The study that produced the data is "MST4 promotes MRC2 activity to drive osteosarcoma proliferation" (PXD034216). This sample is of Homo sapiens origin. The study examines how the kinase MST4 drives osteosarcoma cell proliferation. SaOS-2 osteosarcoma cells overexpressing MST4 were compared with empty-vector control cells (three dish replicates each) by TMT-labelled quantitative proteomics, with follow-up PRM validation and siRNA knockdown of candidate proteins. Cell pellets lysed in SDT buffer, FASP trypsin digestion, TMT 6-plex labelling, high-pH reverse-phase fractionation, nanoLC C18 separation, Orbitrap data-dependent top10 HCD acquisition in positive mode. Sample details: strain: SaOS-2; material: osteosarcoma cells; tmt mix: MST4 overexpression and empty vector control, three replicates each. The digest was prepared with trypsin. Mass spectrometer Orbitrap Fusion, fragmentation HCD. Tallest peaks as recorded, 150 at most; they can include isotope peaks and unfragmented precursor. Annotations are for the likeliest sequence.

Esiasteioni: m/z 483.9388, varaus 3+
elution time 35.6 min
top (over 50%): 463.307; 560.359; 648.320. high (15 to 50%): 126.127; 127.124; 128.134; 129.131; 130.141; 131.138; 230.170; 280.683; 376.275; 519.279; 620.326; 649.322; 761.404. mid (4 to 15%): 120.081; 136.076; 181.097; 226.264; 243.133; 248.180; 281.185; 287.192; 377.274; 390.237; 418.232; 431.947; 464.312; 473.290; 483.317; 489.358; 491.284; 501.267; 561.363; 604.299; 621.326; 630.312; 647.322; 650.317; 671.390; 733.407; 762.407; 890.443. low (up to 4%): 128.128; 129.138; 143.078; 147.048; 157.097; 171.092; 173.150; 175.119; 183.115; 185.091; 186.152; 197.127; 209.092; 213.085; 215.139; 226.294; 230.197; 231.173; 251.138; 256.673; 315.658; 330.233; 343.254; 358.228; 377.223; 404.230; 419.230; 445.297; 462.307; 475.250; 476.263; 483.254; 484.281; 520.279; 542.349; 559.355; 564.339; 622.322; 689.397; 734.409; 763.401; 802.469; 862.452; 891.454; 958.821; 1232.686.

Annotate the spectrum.
376.28	y(1) +K[+229.1629]
463.31	y(2) +S
560.36	y(3) +P
280.68	y(3)²⁺
689.40	y(4) +E
287.19	b(1) +[+229.1629]-G
418.23	b(2) +M
519.28	b(3) +T
648.32	b(4) +E
761.40	b(5) +L
890.44	b(6) +E
445.30	y(2)-H2O
542.35	y(3)-H2O
671.39	y(4)-H2O
501.27	b(3)-H2O
630.31	b(4)-H2O
390.24	a(2)
491.28	a(3)
620.33	a(4)
733.41	a(5)
862.45	a(6)
157.10	internal PS-CO
185.09	internal PS
215.14	internal EL-CO
243.13	internal EL
230.17	tag ion
126.13	tag reporter
127.12	tag reporter
128.13	tag reporter
128.13	tag reporter
129.13	tag reporter
129.14	tag reporter
130.14	tag reporter
131.14	tag reporter
231.17	tag ion iso1
281.19	y(3)²⁺ iso1
377.27	y(1) iso1
464.31	y(2) iso1
520.28	b(3) iso1
561.36	y(3) iso1
621.33	a(4) iso1
649.32	b(4) iso1
734.41	a(5) iso1
762.41	b(5) iso1
891.45	b(6) iso1

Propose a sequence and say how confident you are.
1) [+229.1629]-GMTELEPSK[+229.1629], probability 0.99

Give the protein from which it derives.
Zinc transporter ZIP10 (SLC39A10, Q9ULF5), residues 42 to 50.

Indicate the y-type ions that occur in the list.
y1, y2, y3 and y4.

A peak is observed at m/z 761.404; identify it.
Ion: b(5). m/z: 761.404. Corresponds to the first 5 residues (GMTEL), charge 1+.